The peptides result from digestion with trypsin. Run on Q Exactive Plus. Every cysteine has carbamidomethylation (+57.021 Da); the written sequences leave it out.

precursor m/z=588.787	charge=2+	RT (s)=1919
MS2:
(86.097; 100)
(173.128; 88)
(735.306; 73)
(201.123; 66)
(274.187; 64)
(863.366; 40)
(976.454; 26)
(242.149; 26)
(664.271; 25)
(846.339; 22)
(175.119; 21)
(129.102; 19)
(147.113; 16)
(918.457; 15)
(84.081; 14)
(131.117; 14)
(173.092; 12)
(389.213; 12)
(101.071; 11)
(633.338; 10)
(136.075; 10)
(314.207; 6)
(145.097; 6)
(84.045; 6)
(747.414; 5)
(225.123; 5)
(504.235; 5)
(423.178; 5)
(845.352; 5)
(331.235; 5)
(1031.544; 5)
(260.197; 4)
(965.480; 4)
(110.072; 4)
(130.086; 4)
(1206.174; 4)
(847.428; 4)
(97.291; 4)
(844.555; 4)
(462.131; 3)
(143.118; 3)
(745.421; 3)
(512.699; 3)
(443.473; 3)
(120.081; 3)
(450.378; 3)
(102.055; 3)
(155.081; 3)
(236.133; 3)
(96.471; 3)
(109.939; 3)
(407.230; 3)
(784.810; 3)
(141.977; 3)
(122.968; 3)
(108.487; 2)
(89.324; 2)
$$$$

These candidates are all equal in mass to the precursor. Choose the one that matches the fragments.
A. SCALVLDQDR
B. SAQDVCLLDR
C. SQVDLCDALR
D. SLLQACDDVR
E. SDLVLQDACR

Option D: SLLQACDDVR. Ion types: b and y; matched: 1 for A, 1 for B, 1 for C, 9 for D and 1 for E.

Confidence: very high, 99%
What each peak is:
- immonium Q-NH3, 84.045
- immonium L/I, 86.097
- immonium Q, 101.071
- a2, 173.128
- y1, 175.119
- b2, 201.123
- internal LQ, 242.149
- y2, 274.187
- b3, 314.207
- y3, 389.213
- y7-H2O 2+, 423.178
- internal ACDD, 462.131
- y5, 664.271
- y6, 735.306
- y7-H2O, 845.352
- y7-NH3, 846.339
- y7, 863.366
- y8, 976.454